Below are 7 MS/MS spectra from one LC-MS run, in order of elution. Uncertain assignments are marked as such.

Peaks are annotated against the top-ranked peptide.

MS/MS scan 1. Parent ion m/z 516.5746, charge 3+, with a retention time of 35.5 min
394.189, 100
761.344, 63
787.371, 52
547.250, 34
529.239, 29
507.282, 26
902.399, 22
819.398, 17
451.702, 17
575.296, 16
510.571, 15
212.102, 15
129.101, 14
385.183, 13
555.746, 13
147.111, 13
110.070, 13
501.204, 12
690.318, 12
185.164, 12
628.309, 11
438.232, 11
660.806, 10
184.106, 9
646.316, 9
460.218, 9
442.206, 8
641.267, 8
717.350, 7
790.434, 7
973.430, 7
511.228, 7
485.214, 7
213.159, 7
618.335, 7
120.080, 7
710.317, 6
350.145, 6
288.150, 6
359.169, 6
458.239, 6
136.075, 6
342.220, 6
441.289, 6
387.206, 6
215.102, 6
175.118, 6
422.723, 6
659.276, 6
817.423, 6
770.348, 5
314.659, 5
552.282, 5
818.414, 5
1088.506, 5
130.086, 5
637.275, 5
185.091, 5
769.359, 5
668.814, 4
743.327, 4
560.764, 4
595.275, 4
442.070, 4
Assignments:
m/z 147.111: y1 +K
m/z 438.232: y3 +YQ
m/z 575.296: y4 +H
m/z 288.150: y4^2
m/z 690.318: y5 +D
m/z 787.371: y6 +P
m/z 394.189: y6^2
m/z 902.399: y7 +D
m/z 451.702: y7^2
m/z 1088.506: y9 +SV
m/z 595.275: y10^2 +T
m/z 668.814: y11^2 +F
m/z 212.102: b2 +QT[Dehydrated]
m/z 359.169: b3 +F
m/z 460.218: b4 +T
m/z 547.250: b5 +S
m/z 646.316: b6 +V
m/z 761.344: b7 +D
m/z 973.430: b9 +PD
m/z 555.746: b10^2 +H
m/z 637.275: b11^2 +Y
m/z 129.101: y1-18
m/z 130.086: y1-17
m/z 769.359: y6-18
m/z 770.348: y6-17
m/z 385.183: y6-18^2
m/z 442.206: b4-18
m/z 529.239: b5-18
m/z 628.309: b6-18
m/z 743.327: b7-18
m/z 184.106: a2
m/z 510.571: precursor-18^3
m/z 215.102: internal VD
m/z 350.145: internal PDH
m/z 641.267: internal PDHYQ
m/z 110.070: imm(H)
m/z 120.080: imm(F)
m/z 136.075: imm(Y)
Call: QT[Dehydrated]FTSVDPDHYQK
Match confidence: probable, 85%
Elemental formula: C69H98N18O23
Error: -2.1 ppm
Explained intensity: 74%
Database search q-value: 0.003
Observed mass: 1546.702 Da

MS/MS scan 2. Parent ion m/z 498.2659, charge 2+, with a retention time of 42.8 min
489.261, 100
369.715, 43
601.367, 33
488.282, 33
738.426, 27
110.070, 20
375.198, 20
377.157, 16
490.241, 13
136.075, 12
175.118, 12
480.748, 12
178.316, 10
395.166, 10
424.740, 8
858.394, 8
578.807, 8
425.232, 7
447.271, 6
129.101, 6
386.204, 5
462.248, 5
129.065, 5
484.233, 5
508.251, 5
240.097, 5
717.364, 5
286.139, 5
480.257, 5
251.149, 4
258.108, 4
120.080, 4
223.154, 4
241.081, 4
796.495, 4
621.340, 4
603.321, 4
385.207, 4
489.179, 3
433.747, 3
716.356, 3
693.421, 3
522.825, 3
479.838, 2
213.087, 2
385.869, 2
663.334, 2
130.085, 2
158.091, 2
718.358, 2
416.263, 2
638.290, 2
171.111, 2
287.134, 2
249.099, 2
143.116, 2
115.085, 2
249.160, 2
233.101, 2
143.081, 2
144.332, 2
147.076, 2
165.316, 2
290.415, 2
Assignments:
m/z 175.118: y1 +R
m/z 375.198: y3 +AE
m/z 488.282: y4 +I
m/z 601.367: y5 +L
m/z 738.426: y6 +H
m/z 369.715: y6^2
m/z 433.747: y7^2 +Q
m/z 258.108: b2 +EQ
m/z 395.166: b3 +H
m/z 508.251: b4 +L
m/z 621.340: b5 +I
m/z 158.091: y1-17
m/z 287.134: y2-17
m/z 424.740: y7-18^2
m/z 425.232: y7-17^2
m/z 240.097: b2-18
m/z 241.081: b2-17
m/z 377.157: b3-18
m/z 490.241: b4-18
m/z 603.321: b5-18
m/z 480.257: a4
m/z 489.261: precursor-18^2
m/z 223.154: internal HL-28
m/z 251.149: internal HL
m/z 110.070: imm(H)
Call: EQHLIAER
Match confidence: confident, 99%
Elemental formula: C42H70N14O14
Error: -2.4 ppm
Explained intensity: 72%
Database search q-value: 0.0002
Observed mass: 994.517 Da
Peptide ends: one end was not made by the enzyme

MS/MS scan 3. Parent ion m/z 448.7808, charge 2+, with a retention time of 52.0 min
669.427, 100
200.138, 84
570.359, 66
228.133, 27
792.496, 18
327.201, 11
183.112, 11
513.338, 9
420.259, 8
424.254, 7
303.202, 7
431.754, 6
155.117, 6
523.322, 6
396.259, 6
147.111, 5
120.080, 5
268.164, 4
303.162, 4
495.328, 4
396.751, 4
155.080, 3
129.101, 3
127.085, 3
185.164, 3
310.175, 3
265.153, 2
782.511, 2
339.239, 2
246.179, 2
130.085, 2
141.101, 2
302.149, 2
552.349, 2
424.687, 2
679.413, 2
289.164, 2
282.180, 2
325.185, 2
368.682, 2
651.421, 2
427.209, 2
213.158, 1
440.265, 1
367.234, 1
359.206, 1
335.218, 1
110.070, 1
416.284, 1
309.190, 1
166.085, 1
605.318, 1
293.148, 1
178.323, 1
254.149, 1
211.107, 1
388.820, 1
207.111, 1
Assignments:
m/z 147.111: y1 +K
m/z 246.179: y2 +V
m/z 303.202: y3 +G
m/z 416.284: y4 +L
m/z 513.338: y5 +P
m/z 570.359: y6 +G
m/z 669.427: y7 +V
m/z 335.218: y7^2
m/z 782.511: y8 +L
m/z 228.133: b2 +NL
m/z 327.201: b3 +V
m/z 129.101: y1-18
m/z 130.085: y1-17
m/z 211.107: b2-17
m/z 309.190: b3-18
m/z 310.175: b3-17
m/z 200.138: a2
m/z 440.265: precursor-17^2
m/z 127.085: internal GP-28
m/z 155.080: internal GP
m/z 185.164: internal LV-28
m/z 213.158: internal LV
m/z 254.149: internal VGP
m/z 268.164: internal GPL
m/z 325.185: internal GPLG
m/z 367.234: internal LVGP
Call: NLVGPLGVK
Match confidence: confident, 99%
Elemental formula: C41H73N11O11
Error: -2.3 ppm
Explained intensity: 75%
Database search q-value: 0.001
Observed mass: 895.547 Da
Peptide ends: one end was not made by the enzyme

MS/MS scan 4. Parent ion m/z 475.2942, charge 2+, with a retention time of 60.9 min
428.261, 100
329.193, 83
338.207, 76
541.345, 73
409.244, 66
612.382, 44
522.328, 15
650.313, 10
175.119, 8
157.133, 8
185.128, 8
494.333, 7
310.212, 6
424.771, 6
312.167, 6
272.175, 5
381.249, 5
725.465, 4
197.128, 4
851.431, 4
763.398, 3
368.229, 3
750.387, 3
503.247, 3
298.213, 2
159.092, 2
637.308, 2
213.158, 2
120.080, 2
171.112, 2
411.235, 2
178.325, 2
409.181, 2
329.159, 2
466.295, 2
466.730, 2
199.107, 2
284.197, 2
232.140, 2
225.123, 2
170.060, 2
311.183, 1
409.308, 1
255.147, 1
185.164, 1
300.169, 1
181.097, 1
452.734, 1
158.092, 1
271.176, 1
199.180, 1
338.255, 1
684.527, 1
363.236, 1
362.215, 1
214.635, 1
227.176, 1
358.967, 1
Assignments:
m/z 175.119: y1 +R
m/z 232.140: y2 +G
m/z 329.193: y3 +P
m/z 428.261: y4 +V
m/z 214.635: y4^2
m/z 541.345: y5 +I
m/z 271.176: y5^2
m/z 612.382: y6 +A
m/z 725.465: y7 +L
m/z 363.236: y7^2
m/z 225.123: b2 +[Glu->pyro-Glu]-EI
m/z 338.207: b3 +L
m/z 409.244: b4 +A
m/z 522.328: b5 +I
m/z 158.092: y1-17
m/z 311.183: y3-18
m/z 312.167: y3-17
m/z 411.235: y4-17
m/z 197.128: a2
m/z 310.212: a3
m/z 381.249: a4
m/z 494.333: a5
m/z 157.133: internal LA-28
m/z 185.128: internal LA
m/z 185.164: internal IV-28
m/z 199.180: internal IL-28
m/z 213.158: internal IV
m/z 227.176: internal IL
m/z 284.197: internal AIV
m/z 298.213: internal ILA
Call: [Glu->pyro-Glu]-EILAIVPGR
Match confidence: likely, 75%
Observed mass: 948.574 Da

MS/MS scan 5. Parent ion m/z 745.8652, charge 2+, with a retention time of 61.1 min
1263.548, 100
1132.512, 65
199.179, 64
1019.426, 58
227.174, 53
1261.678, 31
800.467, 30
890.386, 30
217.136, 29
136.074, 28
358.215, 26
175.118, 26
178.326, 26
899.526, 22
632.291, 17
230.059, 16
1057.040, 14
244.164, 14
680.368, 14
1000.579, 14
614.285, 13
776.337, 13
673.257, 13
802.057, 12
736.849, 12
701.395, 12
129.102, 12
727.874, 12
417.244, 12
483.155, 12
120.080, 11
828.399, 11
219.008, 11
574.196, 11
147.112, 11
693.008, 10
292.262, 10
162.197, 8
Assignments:
m/z 175.118: y1 +R
m/z 417.244: y3 +LE
m/z 776.337: y6 +DED
m/z 890.386: y7 +N
m/z 1019.426: y8 +E
m/z 1132.512: y9 +L
m/z 1263.548: y10 +M
m/z 227.174: b2 +LI
m/z 358.215: b3 +M
m/z 199.179: a2
m/z 736.849: precursor-17^2
Call: LIMLENDEDLER isolated at M+1
Match confidence: confident, 99%
Elemental formula: C62H104N16O24S
Explained intensity: 52%
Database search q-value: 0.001
Observed mass: 1489.716 Da (M+1 peak)

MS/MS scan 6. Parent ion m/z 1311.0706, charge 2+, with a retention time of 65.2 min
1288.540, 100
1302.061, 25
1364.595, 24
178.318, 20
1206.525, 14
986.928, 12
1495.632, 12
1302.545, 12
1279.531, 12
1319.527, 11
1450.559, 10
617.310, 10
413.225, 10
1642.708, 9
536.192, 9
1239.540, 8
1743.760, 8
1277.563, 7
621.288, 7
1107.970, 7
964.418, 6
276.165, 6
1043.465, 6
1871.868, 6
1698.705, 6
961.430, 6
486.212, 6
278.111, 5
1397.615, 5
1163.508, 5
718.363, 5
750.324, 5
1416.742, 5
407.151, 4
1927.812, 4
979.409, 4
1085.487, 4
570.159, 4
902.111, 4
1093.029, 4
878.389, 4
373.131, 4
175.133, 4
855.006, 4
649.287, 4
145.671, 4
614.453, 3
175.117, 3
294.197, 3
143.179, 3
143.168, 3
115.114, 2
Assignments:
m/z 175.117: y1 +R
m/z 276.165: y2 +T
m/z 413.225: y3 +H
m/z 617.310: y5 +GF
m/z 718.363: y6 +T
m/z 278.111: b2 +YN
m/z 407.151: b3 +E
m/z 536.192: b4 +E
m/z 649.287: b5 +L
m/z 750.324: b6 +T
m/z 878.389: b7 +Q
m/z 621.288: y10-18^2
m/z 961.430: b8-18
Call: YNEELTQTFM[Oxidation]SANQC[Nethylmaleimide]TGFHTR isolated at M+2
Match confidence: confident, 98%
Elemental formula: C111H163N31O39S2
Explained intensity: 17%
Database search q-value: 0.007
Observed mass: 2620.127 Da (M+2 peak)

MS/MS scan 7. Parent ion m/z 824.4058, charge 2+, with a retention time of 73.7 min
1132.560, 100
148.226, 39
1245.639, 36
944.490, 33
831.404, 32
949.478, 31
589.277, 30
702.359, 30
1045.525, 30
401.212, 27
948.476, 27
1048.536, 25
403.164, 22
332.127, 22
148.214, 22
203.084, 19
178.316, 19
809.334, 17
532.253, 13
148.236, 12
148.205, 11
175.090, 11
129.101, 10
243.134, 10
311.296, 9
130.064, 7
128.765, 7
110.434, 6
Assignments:
m/z 401.212: y3 +PER
m/z 532.253: y4 +M
m/z 589.277: y5 +G
m/z 702.359: y6 +L
m/z 831.404: y7 +E
m/z 944.490: y8 +L
m/z 1045.525: y9 +T
m/z 1132.560: y10 +S
m/z 1245.639: y11 +L
m/z 203.084: b2 +MA
m/z 332.127: b3 +E
m/z 403.164: b4 +A
m/z 175.090: a2
m/z 243.134: internal LE
Call: MAEALSTLELGMPER
Match confidence: confident, 99%
Elemental formula: C69H118N18O24S2
Error: -2.3 ppm
Explained intensity: 63%
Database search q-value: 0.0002
Observed mass: 1646.797 Da
Peptide ends: one end was not made by the enzyme

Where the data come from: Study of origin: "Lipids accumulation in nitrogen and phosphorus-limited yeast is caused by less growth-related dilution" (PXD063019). Species listed for the study: Yarrowia lipolytica and Rhodotorula toruloides. Recorded for this sample: strain: IFO0880; material: cells; method: label-free data-dependent acquisition, Orbitrap Fusion Lumos. Proteins were cut into peptides with trypsin. Fragmentation by HCD.